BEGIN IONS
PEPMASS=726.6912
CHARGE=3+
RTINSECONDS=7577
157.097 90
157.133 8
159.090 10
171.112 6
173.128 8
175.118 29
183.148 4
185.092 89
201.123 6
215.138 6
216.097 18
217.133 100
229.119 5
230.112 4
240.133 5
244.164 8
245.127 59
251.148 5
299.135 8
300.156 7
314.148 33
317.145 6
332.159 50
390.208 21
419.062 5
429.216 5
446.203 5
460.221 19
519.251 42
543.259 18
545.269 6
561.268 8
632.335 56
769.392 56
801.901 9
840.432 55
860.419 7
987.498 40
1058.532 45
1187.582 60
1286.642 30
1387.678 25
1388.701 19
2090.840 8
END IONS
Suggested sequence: SPFPFSQTVEAFAHLETNR, probability 0.99
Calculated mass: 2177.0542 Da; Matched intensity: 90%; Cleavages seen: 15 of 18; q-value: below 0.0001; Measured neutral mass: 2177.052 Da
Fragment ions: 157.097 -> a2; 173.128 -> internal TV-CO; 175.118 -> y1; 185.092 -> b2; 201.123 -> internal TV; 216.097 -> internal SQ; 217.133 -> internal PF-CO; 229.119 -> internal VE; 230.112 -> internal QT; 245.127 -> internal PF; 251.148 -> internal HL; 299.135 -> internal SQT-H2O; 300.156 -> internal VEA; 314.148 -> b3-H2O; 317.145 -> internal SQT; 332.159 -> b3; 390.208 -> y3; 429.216 -> b4; 460.221 -> internal PFSQ; 519.251 -> y4; 561.268 -> internal PFSQT; 632.335 -> y5; 769.392 -> y6; 801.901 -> y14++; 840.432 -> y7; 987.498 -> y8; 1058.532 -> y9; 1187.582 -> y10; 1286.642 -> y11; 1387.678 -> y12

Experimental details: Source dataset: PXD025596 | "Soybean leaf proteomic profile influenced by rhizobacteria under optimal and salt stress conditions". The material is from Glycine max. Experimental condition: material: leaf; setting: growth chamber, vermiculite; time: 28 days after planting. Protease: trypsin. Run on Q Exactive HF.